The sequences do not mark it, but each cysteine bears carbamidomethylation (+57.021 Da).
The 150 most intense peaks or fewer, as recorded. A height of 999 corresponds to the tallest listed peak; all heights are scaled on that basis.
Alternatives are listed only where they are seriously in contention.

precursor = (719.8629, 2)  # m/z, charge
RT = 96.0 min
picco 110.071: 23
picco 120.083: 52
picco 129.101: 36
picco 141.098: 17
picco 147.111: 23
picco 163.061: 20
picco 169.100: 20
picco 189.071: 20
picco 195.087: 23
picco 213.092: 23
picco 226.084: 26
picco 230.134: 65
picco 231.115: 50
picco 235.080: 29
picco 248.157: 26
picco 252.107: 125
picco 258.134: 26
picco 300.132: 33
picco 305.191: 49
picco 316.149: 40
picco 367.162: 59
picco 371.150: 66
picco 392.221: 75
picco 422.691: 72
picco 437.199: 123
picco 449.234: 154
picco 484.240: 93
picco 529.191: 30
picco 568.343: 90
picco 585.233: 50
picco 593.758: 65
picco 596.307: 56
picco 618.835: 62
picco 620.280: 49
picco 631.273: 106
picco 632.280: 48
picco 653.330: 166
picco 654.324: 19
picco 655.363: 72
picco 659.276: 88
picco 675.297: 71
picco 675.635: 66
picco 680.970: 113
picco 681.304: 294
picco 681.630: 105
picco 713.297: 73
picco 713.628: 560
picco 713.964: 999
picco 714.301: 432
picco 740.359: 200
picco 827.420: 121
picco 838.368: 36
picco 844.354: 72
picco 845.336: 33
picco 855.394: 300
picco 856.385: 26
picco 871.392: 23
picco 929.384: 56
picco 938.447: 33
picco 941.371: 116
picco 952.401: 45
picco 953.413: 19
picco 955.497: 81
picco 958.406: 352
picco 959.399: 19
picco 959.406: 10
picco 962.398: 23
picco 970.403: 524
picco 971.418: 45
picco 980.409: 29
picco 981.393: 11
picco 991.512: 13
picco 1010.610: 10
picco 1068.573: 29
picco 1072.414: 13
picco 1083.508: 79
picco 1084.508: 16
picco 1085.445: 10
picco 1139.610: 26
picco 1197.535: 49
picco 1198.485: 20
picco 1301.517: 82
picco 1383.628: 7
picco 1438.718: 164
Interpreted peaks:
- y1, 147.111
- y5, 568.343
- y8, 827.420
- y9, 955.497
- y10, 1068.573
- y11, 1139.610
- y12 2+, 618.835
- b4, 371.150
- b5, 484.240
- b9, 871.392
- y1-H2O, 129.101
- y9-NH3, 938.447
- p, 1438.718
Putative IDs:
#1 SDPALQGDSPPQVK (confidence 90%)
Formula: C61H99N17O23
Monoisotopic mass: 1437.7100 Da
Share of listed intensity explained: 11%
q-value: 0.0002
Measured neutral mass: 1437.711 Da
Order taken from the database: S1-D2, G7-S9, P10-V13

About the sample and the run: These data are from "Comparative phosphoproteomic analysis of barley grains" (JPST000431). Experimental condition: organism: Hordeum vulgare; material: seed embryo; extract: phosphopeptide enrichment (HAMMOC). The protease used was trypsin. Measured on TripleTOF 5600.